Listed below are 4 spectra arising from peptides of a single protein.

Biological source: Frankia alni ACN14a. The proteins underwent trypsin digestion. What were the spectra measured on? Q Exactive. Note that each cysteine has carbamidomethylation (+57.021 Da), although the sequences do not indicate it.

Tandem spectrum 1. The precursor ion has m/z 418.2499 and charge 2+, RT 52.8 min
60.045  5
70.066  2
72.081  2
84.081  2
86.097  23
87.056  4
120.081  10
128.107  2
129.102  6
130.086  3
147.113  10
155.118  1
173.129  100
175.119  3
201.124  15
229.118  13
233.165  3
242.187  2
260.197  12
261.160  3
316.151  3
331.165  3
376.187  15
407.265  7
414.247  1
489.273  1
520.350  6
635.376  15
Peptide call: SLDLFLK [99%]
What each peak is: 173.129 -> a2; 86.097 -> L/I immonium; 201.124 -> b2; 376.187 -> int. DLF; 635.376 -> y5; 229.118 -> int. LD; 260.197 -> y2; 147.113 -> y1; 120.081 -> F immonium; 407.265 -> y3; 129.102 -> y1-H2O; 520.350 -> y4; 60.045 -> a1; 130.086 -> y1-NH3; 233.165 -> int. LF-CO; 316.151 -> b3; 261.160 -> int. LF; 84.081 -> K-NH3 immonium; 242.187 -> y2-H2O; 489.273 -> int. LDLF

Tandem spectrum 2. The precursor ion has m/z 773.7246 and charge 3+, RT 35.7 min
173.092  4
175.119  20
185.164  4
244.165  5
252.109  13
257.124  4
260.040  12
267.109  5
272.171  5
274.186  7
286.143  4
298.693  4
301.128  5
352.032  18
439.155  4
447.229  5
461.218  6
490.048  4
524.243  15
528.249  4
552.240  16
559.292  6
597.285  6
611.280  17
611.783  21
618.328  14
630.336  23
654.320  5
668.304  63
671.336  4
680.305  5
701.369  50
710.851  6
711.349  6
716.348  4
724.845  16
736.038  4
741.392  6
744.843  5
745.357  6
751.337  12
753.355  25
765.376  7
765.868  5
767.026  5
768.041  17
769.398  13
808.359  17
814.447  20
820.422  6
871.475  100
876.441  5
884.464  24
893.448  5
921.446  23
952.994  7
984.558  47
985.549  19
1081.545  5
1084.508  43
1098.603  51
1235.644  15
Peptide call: IGDEHGAAGIYHNLGIAAQQQR [99%]
What each peak is: 871.475 -> y8; 668.304 -> b13++; 1098.603 -> y10; 701.369 -> y6; 984.558 -> y9; 1084.508 -> b11; 753.355 -> b15++; 884.464 -> y17++; 630.336 -> y5; 921.446 -> b10; 611.783 -> b12++ 13C; 175.119 -> y1; 814.447 -> y7; 611.280 -> b12++; 808.359 -> b9; 768.041 -> precursor-NH3+++; 724.845 -> b14++; 552.240 -> b5; 1235.644 -> y11; 524.243 -> a5; 618.328 -> y11++; 252.109 -> int. HN; 751.337 -> b8; 952.994 -> y18++; 461.218 -> b10++; 820.422 -> y15++; 559.292 -> y4; 267.109 -> int. EH; 744.843 -> b15-NH3++; 301.128 -> int. YH; 680.305 -> b7; 893.448 -> a10; 716.348 -> b14-NH3++; 286.143 -> b3; 439.155 -> int. GDEH; 257.124 -> int. QQ

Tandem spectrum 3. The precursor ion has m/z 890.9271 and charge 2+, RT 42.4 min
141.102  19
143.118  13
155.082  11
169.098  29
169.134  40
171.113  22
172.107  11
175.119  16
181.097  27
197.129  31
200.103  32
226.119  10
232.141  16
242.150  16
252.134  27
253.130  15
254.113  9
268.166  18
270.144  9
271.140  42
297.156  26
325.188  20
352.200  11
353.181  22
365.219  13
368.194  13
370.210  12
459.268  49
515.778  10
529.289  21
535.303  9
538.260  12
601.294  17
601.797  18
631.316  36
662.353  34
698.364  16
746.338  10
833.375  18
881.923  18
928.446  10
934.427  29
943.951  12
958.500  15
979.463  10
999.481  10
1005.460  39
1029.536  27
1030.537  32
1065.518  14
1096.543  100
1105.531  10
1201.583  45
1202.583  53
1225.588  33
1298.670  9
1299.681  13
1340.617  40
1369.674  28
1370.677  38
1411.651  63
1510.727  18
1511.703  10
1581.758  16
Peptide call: QAAVADEPATEYGFVGR [99%]
What each peak is: 1096.543 -> y10; 1411.651 -> y13; 271.140 -> b3; 1340.617 -> y12; 1225.588 -> y11; 200.103 -> b2; 252.134 -> int. PAT-H2O; 353.181 -> b4-NH3; 1510.727 -> y14; 881.923 -> precursor-H2O++; 242.150 -> int. AAV; 232.141 -> y2; 698.364 -> y6; 1581.758 -> y15; 175.119 -> y1; 253.130 -> b3-H2O; 538.260 -> b6-H2O; 370.210 -> b4; 352.200 -> b4-H2O; 172.107 -> a2; 928.446 -> y8; 535.303 -> y5; 254.113 -> b3-NH3; 270.144 -> int. PAT

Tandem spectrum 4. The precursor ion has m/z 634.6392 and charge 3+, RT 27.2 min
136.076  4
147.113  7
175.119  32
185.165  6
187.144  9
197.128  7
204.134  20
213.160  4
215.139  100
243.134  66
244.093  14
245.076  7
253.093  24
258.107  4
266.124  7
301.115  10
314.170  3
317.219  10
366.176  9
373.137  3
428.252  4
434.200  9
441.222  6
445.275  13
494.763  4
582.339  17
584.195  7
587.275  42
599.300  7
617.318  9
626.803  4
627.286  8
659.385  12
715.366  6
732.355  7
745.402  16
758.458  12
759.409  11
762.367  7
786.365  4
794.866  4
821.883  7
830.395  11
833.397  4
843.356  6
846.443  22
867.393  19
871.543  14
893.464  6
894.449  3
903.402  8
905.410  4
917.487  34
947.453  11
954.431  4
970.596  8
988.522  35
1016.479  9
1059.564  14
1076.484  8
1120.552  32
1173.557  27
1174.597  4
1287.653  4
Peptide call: LEAGDENNAAATYHQLGK [99%]
What each peak is: 215.139 -> a2; 243.134 -> b2; 988.522 -> y9; 917.487 -> y8; 846.443 -> y7; 204.134 -> y2; 582.339 -> y5; 745.402 -> y6; 244.093 -> int. EN; 1059.564 -> y10; 445.275 -> y4; 830.395 -> y16++; 317.219 -> y3; 147.113 -> y1; 245.076 -> int. DE; 821.883 -> y16-NH3++; 266.124 -> int. HQ; 843.356 -> b8; 258.107 -> int. EAG; 794.866 -> y15++; 494.763 -> y9++; 136.076 -> Y immonium; 1287.653 -> y12; 786.365 -> y15-NH3++; 428.252 -> y4-NH3; 373.137 -> int. EAGD; 314.170 -> b3

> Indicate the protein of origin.
Uncharacterized protein (FRAAL5636, Q0RE43).

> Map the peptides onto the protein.
QAAVADEPATEYGFVGR (424-440), LEAGDENNAAATYHQLGK (921-938), IGDEHGAAGIYHNLGIAAQQQR (1003-1024), SLDLFLK (1316-1322).

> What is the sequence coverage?
5% of the protein: 64 of 1345 residues.